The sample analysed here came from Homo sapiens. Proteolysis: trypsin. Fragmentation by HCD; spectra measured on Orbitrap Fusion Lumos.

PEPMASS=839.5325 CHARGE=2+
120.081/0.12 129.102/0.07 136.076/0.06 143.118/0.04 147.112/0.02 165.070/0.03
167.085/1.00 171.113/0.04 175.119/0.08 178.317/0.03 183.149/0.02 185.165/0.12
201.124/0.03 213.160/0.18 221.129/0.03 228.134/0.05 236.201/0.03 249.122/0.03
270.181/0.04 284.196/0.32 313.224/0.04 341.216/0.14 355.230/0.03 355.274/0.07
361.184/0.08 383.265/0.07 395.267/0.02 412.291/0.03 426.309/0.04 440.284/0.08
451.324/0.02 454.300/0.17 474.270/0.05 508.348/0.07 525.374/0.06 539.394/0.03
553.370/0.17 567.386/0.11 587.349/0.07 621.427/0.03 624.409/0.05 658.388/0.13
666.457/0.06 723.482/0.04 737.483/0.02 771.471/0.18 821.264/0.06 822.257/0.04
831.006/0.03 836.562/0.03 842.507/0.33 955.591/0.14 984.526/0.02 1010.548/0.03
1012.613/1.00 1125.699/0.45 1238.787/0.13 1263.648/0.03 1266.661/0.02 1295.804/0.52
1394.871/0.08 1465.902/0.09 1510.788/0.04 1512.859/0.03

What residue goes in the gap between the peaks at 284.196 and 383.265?
Gap of 99.069 observed, consistent with residue mass 99.068 for valine (V).

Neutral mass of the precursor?
1677.050 Da, calculated as (m/z − 1.00728) × 2.

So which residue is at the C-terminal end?
It is arginine (R).

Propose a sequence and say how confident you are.
LVAVGLLGIALALLGER [very high]

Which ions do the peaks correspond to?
{"143.12": "internal-VA-CO", "171.11": "internal-VA", "175.12": "y(1)", "185.17": "a(2)", "213.16": "b(2)", "228.13": "internal-AVG", "270.18": "internal-VAV", "284.20": "b(3)", "341.22": "internal-AVGL", "361.18": "y(3)", "383.27": "b(4)", "412.29": "a(5)", "440.28": "b(5)", "474.27": "y(4)", "525.37": "a(6)", "553.37": "b(6)", "587.35": "y(5)", "658.39": "y(6)", "666.46": "b(7)", "723.48": "b(8)", "771.47": "y(7)", "836.56": "b(9)", "842.51": "y(8)", "955.59": "y(9)", "1012.61": "y(10)", "1125.70": "y(11)", "1238.79": "y(12)", "1295.80": "y(13)", "1394.87": "y(14)", "1465.90": "y(15)"}

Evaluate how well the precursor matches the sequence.
The computed m/z is 839.5349; the error is therefore -2.9 ppm.